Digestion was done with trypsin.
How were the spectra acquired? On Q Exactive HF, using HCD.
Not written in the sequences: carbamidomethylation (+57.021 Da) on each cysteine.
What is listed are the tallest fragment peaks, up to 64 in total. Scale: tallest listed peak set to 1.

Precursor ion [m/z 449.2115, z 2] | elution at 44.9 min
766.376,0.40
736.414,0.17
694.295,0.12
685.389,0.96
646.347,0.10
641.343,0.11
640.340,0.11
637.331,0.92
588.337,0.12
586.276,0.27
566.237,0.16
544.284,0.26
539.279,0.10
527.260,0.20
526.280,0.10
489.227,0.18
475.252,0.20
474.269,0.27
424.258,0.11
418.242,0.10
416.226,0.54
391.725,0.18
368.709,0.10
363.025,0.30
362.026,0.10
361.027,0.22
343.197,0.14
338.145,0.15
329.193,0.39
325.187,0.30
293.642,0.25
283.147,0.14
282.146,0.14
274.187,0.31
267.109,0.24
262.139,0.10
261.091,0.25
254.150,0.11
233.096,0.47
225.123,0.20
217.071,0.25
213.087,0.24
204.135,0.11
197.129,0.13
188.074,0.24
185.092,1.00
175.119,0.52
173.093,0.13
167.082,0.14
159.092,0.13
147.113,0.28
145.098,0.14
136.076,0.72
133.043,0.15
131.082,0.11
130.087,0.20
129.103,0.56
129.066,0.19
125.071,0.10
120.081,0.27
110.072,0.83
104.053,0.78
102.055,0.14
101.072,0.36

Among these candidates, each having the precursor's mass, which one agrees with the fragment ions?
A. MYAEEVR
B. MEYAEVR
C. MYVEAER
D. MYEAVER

B, sequence MEYAEVR. A count of matched b and y ions gives 3 for A, 6 for B, 2 for C and 3 for D.

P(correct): 0.98
Fragment ions: 102.055 imm E, 104.053 imm M, 136.076 imm Y, 175.119 y_1, 233.096 a_2, 261.091 b_2, 274.187 y_2, 474.269 y_4, 637.331 y_5, 766.376 y_6